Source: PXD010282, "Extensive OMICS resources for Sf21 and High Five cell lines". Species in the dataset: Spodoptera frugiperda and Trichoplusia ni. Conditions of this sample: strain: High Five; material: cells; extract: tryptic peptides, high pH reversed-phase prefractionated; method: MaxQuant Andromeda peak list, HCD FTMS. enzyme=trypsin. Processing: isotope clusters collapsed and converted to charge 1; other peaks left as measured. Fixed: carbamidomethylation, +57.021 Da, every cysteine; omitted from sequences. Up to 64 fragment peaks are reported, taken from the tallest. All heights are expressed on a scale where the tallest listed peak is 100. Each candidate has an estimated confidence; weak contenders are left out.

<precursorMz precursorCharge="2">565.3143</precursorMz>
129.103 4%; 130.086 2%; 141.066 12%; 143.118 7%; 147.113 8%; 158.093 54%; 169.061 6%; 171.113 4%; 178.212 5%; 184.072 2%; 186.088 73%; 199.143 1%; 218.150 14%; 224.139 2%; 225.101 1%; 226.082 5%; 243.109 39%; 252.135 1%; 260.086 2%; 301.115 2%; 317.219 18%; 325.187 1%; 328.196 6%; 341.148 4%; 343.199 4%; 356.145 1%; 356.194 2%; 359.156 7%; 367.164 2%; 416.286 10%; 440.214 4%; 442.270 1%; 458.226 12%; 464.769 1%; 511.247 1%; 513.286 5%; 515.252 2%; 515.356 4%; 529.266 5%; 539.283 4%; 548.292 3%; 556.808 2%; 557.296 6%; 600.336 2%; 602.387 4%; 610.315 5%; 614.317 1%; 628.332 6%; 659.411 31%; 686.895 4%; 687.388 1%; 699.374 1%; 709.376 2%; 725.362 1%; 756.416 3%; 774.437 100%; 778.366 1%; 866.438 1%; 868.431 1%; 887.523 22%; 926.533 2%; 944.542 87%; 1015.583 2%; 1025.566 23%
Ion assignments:
129.103,y1-H2O
130.086,y1-NH3
143.118,internal-GI-CO
147.113,y1
158.093,a2
169.061,b2-NH3
171.113,internal-GI
186.088,b2
199.143,internal-VV
218.150,y2
225.101,b3-H2O
226.082,b3-NH3
243.109,b3
260.086,internal-DGS
317.219,y3
328.196,a4
343.199,internal-GSVV
356.194,b4
359.156,internal-DGSV
416.286,y4
515.356,y5
602.387,y6
659.411,y7
774.437,y8
887.523,y9
926.533,y10-H2O
944.542,y10
1015.583,y11
Likeliest peptide: NAGIDGSVVVAK
How sure: firm
Modified residues: none
Molecular formula: C48H84N14O17
Calculated monoisotopic mass: 1128.6139 Da
Precursor mass error: +0.1 ppm
Share of listed intensity explained: 80%
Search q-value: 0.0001
Observed mass: 1128.614 Da
Order not fixed by the main ion series: none